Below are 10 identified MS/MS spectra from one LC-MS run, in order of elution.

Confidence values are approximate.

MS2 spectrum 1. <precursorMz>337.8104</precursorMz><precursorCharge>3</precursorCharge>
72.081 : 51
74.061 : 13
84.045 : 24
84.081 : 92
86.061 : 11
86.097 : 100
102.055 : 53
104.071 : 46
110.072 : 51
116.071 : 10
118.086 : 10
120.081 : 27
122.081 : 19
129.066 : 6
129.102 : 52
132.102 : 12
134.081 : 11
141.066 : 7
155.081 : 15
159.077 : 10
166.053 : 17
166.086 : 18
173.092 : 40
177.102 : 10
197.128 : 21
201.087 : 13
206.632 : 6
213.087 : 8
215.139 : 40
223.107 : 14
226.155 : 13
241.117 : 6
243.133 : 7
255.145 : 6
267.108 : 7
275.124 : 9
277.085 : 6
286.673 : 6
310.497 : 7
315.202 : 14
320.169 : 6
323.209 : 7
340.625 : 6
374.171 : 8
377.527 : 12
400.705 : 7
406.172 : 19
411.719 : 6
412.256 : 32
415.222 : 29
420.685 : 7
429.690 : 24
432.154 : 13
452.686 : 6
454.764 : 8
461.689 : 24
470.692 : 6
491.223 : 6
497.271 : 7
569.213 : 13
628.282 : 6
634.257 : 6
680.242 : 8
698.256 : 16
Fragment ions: y1 +M(+15.99) 166.053, y3 +HE 432.154, y4 +H 569.213, y5 +E 698.256, y6++ +I 406.172, y7++ +E 470.692, b2 +AE 201.087, y2-H2O 277.085, y5-CH4SO 634.257, y5-H2O 680.242, y5-H2O++ 340.625, y6-CH4SO++ 374.171, y7-H2O++ 461.689, a2 173.092, imm. E-H2O 84.045, imm. L/I 86.097, imm. E 102.055, imm. H 110.072
Candidate: AEIEHHEM(+15.99)
ID confidence: confident, 99%
Other possibilities: none in contention
Molecular formula: C41H62N12O16S | Error: -3.3 ppm

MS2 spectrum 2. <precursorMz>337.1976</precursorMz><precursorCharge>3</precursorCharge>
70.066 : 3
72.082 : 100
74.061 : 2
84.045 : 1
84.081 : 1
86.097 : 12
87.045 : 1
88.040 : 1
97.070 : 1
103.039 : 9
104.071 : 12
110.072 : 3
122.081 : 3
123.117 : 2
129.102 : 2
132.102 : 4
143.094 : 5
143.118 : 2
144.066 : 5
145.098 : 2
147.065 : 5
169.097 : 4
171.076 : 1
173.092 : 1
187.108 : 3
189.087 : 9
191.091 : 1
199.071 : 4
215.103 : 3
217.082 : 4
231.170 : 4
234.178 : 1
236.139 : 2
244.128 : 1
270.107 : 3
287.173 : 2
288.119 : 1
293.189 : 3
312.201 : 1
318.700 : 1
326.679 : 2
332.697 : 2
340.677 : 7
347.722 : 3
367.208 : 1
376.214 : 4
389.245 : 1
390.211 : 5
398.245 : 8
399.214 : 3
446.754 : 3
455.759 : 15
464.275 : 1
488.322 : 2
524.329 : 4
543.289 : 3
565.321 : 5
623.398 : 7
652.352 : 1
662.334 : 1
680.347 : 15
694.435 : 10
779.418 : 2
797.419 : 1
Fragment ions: y1 +L 132.102, y2 +V 231.170, y4 +RH 524.329, y5 +V 623.398, y5++ 312.201, y6 +A 694.435, y6++ 347.722, y7++ +T 398.245, y8++ +D 455.759, b2 +VD 215.103, b7 779.418, b7++ 390.211, y8-H2O++ 446.754, a2 187.108, int. TA-CO 145.098, int. TA 173.092, int. DT-CO 189.087, int. DT-H2O 199.071, int. DT 217.082, int. DTA-H2O 270.107, int. DTA 288.119, int. AVRH 464.275, imm. V 72.082, imm. T 74.061, imm. L/I 86.097, imm. D 88.040, imm. H 110.072
Candidate: VDTAVRHVL
ID confidence: confident, 99%
Other possibilities: none in contention
Molecular formula: C44H76N14O13 | Error: -0.7 ppm

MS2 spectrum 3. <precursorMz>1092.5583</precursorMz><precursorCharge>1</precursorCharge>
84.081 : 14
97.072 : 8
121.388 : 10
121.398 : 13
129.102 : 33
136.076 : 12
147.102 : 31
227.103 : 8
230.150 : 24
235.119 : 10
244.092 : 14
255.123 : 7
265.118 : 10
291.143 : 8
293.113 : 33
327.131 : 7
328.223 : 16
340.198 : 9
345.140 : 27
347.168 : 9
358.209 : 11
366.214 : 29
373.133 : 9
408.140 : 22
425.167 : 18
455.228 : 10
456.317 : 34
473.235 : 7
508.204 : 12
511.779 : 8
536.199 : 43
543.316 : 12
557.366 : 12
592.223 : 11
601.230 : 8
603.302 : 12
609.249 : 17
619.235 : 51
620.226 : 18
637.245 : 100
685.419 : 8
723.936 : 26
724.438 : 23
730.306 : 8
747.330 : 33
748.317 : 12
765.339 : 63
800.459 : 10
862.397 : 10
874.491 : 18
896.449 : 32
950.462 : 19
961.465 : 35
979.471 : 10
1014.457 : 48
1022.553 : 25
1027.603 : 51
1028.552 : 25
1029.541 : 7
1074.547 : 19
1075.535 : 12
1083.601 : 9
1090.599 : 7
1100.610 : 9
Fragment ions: y3 +PVL 328.223, y4 +K 456.317, y5 +T 557.366, y6 +Q 685.419, y7 +D 800.459, b2 +YE 293.113, b3 +D 408.140, b4 +Q 536.199, b5 +T 637.245, b6 +K 765.339, b7 +P 862.397, b8 +V 961.465, b5-H2O 619.235, b5-NH3 620.226, b6-H2O 747.330, b6-NH3 748.317, a2 265.118, a4 508.204, a5 609.249, p-H2O 1074.547, p-NH3 1075.535, int. TK 230.150, int. DQ 244.092, int. DQT-H2O 327.131, int. QTK-H2O 340.198, int. DQT 345.140, int. QTK 358.209, int. EDQ 373.133, int. DQTK 473.235, imm. K-NH3 84.081, imm. Y 136.076
Candidate: YEDQTKPVL
ID confidence: confident, 99%
Other possibilities: none in contention
Molecular formula: C49H77N11O17 | Error: +1.0 ppm

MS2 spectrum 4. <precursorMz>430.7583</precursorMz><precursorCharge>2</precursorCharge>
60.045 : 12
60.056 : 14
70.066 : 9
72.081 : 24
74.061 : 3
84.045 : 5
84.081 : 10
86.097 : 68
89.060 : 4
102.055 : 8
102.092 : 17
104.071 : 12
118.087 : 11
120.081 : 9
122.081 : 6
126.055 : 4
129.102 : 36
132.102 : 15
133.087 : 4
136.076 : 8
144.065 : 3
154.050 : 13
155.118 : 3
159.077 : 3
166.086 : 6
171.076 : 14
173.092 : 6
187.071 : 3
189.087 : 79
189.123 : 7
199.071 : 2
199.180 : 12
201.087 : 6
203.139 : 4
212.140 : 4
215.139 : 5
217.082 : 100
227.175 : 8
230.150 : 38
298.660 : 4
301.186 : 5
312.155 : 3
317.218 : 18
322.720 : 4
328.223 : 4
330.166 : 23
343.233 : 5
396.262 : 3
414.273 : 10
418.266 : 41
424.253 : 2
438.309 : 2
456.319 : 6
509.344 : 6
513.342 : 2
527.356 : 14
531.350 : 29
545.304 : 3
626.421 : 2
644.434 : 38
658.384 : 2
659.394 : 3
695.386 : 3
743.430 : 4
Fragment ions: y1 +V 118.087, y2 +A 189.123, y3 +K 317.218, y4 +T 418.266, y5 +I 531.350, y6 +L 644.434, y6++ 322.720, b2 +SE 217.082, b3 +L 330.166, b7 743.430, y5-H2O 513.342, y6-H2O 626.421, b2-H2O 199.071, b3-H2O 312.155, a1 60.045, a2 189.087, int. LI-CO 199.180, int. TK-H2O 212.140, int. IT 215.139, int. LI 227.175, int. TK 230.150, int. TKA 301.186, int. LIT 328.223, int. ITK 343.233, int. ITKA 414.273, int. LITK 456.319, imm. V 72.081, imm. T 74.061, imm. E-H2O 84.045, imm. K-NH3 84.081, imm. L/I 86.097, imm. E 102.055
Candidate: SELITKAV
ID confidence: confident, 99%
Other possibilities: none in contention
Molecular formula: C38H69N9O13 | Error: +0.7 ppm

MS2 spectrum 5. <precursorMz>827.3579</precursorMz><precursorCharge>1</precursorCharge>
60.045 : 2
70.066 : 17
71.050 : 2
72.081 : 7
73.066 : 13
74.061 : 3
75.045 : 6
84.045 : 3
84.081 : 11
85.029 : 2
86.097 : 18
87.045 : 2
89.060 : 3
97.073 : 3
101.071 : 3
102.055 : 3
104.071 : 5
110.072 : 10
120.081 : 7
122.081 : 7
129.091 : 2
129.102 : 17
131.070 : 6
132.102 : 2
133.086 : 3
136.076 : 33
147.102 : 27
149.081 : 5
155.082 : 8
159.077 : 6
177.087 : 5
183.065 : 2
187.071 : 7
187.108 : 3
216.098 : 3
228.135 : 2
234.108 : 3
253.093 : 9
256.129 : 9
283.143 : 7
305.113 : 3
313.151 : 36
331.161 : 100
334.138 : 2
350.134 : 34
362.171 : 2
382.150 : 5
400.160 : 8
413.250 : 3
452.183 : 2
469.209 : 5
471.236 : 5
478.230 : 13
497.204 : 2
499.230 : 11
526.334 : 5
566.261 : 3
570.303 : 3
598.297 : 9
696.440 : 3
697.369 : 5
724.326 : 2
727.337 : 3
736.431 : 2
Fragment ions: y2 +TG 177.087, y3 +G 234.108, y4 +P 331.161, y5 +F 478.230, b2 +GE 187.071, b3 +Y 350.134, b4 +F 497.204, y3-H2O 216.098, y4-H2O 313.151, a2 159.077, a4 469.209, int. PG 155.082, int. PGT 256.129, imm. P 70.066, imm. T 74.061, imm. E-H2O 84.045, imm. E 102.055, imm. F 120.081, imm. Y 136.076
Candidate: GEYFPGTG
ID confidence: confident, 99%
Other possibilities: none in contention
Molecular formula: C38H50N8O13 | Error: +1.1 ppm

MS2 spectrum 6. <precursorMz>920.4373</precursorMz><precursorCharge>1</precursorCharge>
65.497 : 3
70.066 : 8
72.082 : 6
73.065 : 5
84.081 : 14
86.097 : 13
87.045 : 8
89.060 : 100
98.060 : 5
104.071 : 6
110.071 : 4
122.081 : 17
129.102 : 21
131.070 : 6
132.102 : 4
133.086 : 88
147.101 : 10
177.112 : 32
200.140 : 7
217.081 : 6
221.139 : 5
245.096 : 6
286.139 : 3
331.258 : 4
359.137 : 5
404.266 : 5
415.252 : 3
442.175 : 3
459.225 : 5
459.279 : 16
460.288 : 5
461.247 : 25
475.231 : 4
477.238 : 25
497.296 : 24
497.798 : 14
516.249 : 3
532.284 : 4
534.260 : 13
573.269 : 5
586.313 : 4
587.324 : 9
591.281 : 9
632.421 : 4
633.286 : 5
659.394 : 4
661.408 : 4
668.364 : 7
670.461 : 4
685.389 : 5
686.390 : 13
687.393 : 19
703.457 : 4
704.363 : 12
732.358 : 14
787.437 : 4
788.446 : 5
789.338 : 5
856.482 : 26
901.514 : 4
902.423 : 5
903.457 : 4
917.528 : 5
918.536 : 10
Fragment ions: y4 477.238, y5 +G 534.260, y7 +LG 704.363, b2 +TD 217.081, b6 591.281, y4-H2O 459.225, y5-H2O 516.249, b6-H2O 573.269, p-H2O 902.423, imm. P 70.066, imm. V 72.082, imm. L/I 86.097
Candidate: TDLGGFDPV
ID confidence: probable, 90%
Other possibilities: none in contention
Molecular formula: C41H61N9O15 | Error: +1.4 ppm

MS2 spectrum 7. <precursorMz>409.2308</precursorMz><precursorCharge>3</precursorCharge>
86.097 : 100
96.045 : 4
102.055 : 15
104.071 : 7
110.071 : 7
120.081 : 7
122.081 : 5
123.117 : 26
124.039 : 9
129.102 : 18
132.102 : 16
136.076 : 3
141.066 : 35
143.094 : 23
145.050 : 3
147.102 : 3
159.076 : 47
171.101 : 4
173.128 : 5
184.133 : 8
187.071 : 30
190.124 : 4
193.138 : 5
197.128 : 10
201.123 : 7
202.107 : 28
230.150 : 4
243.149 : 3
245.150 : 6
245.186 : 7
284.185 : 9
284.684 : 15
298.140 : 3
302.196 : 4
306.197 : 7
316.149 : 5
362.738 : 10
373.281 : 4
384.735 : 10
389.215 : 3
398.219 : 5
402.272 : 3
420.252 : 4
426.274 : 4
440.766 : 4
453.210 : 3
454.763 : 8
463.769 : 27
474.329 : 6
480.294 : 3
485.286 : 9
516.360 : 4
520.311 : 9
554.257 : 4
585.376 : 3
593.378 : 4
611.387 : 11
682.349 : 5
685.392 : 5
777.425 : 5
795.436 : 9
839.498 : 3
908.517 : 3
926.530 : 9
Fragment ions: y1 +L 132.102, y2 +L 245.186, y3 +K 373.281, y4 +T 474.329, y5 +H 611.387, y5++ 306.197, y6++ +I 362.738, y7 +D 839.498, y7++ 420.252, y8 +S 926.530, y8++ 463.769, y9++ +I 520.311, b2 +GE 187.071, y5-H2O 593.378, y8-H2O 908.517, y8-H2O++ 454.763, a2 159.076, int. IS-CO 173.128, int. IS 201.123, int. TK 230.150, int. ISD-H2O 298.140, int. ISD 316.149, int. SDIH 453.210, int. IHTK 480.294, imm. L/I 86.097, imm. E 102.055, imm. H 110.071
Candidate: GEISDIHTKLL
ID confidence: confident, 99%
Other possibilities: none in contention
Molecular formula: C54H92N14O18 | Error: -0.7 ppm

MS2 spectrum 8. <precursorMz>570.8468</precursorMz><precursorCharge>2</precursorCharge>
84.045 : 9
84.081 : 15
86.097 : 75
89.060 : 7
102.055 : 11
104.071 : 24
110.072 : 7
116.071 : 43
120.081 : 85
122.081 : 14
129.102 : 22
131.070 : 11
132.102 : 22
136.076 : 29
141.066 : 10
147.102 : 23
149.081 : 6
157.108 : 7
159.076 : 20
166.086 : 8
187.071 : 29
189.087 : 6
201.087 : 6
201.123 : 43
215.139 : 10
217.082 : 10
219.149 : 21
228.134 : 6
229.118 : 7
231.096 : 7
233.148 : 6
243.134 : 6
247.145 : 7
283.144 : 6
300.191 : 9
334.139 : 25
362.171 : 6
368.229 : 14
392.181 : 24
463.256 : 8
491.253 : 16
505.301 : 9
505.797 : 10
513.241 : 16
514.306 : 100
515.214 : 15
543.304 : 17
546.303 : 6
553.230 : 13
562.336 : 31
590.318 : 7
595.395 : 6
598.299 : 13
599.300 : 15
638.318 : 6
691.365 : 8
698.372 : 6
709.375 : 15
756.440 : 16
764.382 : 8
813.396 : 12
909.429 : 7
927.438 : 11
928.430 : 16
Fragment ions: y1 +L 132.102, y5 595.395, b4 546.303, b6 +PL 756.440, b8++ +PR 505.301, y3-NH3 368.229, p-NH3++ 562.336, imm. E-H2O 84.045, imm. L/I 86.097, imm. E 102.055, imm. F 120.081
Candidate: REFIPLPRL
ID confidence: probable, 90%
Other possibilities: none in contention
Molecular formula: C54H89N15O12 | Error: -2.2 ppm

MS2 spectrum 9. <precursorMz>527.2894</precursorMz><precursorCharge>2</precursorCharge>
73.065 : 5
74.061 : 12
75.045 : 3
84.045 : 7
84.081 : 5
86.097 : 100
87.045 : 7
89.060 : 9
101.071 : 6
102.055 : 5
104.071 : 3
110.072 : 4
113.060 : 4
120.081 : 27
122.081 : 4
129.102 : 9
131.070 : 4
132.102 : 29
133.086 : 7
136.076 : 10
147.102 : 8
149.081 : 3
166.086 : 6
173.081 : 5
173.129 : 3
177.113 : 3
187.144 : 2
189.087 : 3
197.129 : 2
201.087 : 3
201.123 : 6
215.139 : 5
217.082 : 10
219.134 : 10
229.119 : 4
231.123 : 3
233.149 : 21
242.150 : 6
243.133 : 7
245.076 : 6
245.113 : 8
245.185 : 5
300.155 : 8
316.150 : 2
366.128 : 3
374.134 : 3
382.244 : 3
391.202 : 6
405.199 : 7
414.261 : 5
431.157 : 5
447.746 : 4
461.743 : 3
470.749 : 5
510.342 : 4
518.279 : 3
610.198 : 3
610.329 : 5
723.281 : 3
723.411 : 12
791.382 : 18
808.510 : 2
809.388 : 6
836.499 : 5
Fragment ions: y1 +L 132.102, y2 +L 245.185, y3 +H 382.244, y4 +K 510.342, y7++ +FGL 414.261, b3 +(-17.03)-QDF 374.134, b4 +G 431.157, b7 +LKH 809.388, b7++ 405.199, b8++ +L 461.743, b7-H2O 791.382, a1 84.045, p-H2O++ 518.279, imm. K-NH3 84.081, imm. L/I 86.097, imm. Q 101.071, imm. H 110.072, imm. F 120.081
Candidate: (-17.03)-QDFGLKHLL
ID confidence: confident, 99%
Other possibilities: none in contention
Molecular formula: C50H76N12O13 | Error: -1.2 ppm

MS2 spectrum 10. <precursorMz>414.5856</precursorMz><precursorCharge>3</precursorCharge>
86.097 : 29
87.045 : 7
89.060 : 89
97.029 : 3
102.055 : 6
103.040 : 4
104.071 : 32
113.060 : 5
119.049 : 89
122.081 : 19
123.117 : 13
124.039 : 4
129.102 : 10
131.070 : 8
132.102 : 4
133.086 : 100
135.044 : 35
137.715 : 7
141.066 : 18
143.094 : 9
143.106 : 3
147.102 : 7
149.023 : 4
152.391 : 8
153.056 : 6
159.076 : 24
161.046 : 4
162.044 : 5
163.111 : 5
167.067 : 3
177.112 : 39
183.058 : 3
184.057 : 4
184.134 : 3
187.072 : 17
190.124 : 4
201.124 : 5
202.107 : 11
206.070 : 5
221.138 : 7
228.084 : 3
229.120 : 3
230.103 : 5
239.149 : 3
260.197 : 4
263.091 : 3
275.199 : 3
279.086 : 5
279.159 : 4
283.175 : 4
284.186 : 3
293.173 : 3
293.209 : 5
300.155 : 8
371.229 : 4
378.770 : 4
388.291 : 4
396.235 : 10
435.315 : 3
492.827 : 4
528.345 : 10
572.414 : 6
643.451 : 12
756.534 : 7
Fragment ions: y1 +L 132.102, y2 +K 260.197, y3 +K 388.291, y5 +AL 572.414, y6 +A 643.451, y7 +L 756.534, y7++ 378.770, y8++ +I 435.315, y9++ +D 492.827, y10++ +A 528.345, b2 +GE 187.072, a2 159.076, imm. L/I 86.097, imm. E 102.055
Candidate: GEADILAALKKL
ID confidence: confident, 99%
Other possibilities: none in contention
Molecular formula: C56H100N14O17 | Error: -3.3 ppm

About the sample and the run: This one is from Homo sapiens. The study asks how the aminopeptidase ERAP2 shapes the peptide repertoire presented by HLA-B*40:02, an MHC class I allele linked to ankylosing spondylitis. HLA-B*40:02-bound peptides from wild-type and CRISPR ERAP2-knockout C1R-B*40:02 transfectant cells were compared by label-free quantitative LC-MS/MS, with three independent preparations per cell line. Sample conditions: strain: HMy2.C1R transfected with HLA-B*40:02; material: B lymphoblastoid cells; extract: HLA class I-bound peptides (W6/32 immunoaffinity, acid elution). The peptides under study were measured in the absence of a protease digestion step. Which instrument and fragmentation? Q Exactive and HCD.